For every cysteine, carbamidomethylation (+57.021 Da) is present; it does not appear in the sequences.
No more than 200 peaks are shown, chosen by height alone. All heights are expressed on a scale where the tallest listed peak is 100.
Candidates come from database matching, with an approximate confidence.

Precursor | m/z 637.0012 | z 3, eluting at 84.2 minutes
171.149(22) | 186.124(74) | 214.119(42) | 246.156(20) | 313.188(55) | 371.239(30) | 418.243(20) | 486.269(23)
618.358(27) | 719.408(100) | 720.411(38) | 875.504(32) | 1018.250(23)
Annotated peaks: y2 +AR = 246.156, y4 +TA = 418.243, y6 +TV = 618.358, y7 +T = 719.408, y9 +GV = 875.504, b2 +NV = 214.119, b3 +V = 313.188, a2 = 186.124, y7 13C = 720.411
Candidate peptides: {"NVVVFVGDGM[Oxidation]GVTTVTAAR": "very likely"}
Modifications: oxidation on M10
Molecular formula: C82H137N23O27S
Calculated mass: 1907.9775 Da
Backbone bonds with an ion: 7 of 18
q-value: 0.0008
Protein match: alkaline phosphatase (BV898_03690, A0A1W0X4S6)
Organism: Hypsibius exemplaris
Residues the ladder does not order: N1-V2, V4-M10, G11-V12, T14-V15, T16-A17, A18-R19

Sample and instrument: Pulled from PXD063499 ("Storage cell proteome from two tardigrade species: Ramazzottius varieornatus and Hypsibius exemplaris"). The study covers Ramazzottius varieornatus and Hypsibius exemplaris. The sample: material: storage cells; treatment: starved 48 h. Protein digestion was performed with trypsin. MS2 spectra: HCD, acquired on Orbitrap Exploris 480.